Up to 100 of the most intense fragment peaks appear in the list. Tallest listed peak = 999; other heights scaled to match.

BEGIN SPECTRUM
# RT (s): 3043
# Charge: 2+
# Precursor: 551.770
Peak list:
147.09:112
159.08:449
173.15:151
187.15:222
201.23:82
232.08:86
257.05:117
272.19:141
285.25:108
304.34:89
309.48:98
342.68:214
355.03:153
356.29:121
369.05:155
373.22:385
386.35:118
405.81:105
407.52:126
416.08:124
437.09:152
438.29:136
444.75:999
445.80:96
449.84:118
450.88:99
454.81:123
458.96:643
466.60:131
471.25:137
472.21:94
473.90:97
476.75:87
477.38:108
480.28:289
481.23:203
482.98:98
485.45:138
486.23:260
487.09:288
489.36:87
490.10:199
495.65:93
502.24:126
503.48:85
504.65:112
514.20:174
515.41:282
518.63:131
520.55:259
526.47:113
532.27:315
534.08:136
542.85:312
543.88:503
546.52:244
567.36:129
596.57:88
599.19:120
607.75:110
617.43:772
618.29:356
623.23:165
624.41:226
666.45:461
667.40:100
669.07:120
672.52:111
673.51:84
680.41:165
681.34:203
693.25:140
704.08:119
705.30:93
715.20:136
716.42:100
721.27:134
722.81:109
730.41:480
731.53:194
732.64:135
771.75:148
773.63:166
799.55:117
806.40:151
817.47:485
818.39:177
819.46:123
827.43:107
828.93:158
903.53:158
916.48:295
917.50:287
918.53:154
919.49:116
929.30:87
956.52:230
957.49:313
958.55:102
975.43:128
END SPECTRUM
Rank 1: GEWLHGFEK, 0.99
PTMs: none
Chemical formula: C52H71N13O14
Theoretical neutral mass: 1101.5243 Da
Share of listed intensity explained: 25%
Bond coverage: 7 of 8
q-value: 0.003
Species: Homo sapiens
Precursor neutral mass: 1101.525 Da
Specificity: one end was not made by the enzyme
Order taken from the database: G1-E2
Peaks accounted for: y5 = 617.43; y7++ = 458.96; y6 = 730.41; b3 = 373.22; y5 M+1 = 618.29; precursor-H2O++ = 542.85; y7 = 916.48; y4 = 480.28; b4 = 486.23; b8 = 956.52; b2 = 187.15; y6 M+1 = 731.53; b6 = 680.41; y1 = 147.09; b7 = 827.43

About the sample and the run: Species of origin: Homo sapiens. Conditions of this sample: strain: HEK293 Flp-In T-REx; material: centrosome-nucleus complexes; extract: streptavidin pull-down (BioID). Proteins were subjected to digestion with trypsin. The spectra come from Orbitrap Fusion, and fragmentation was by CID. The fragment scans are low resolution (about ±0.5 m/z).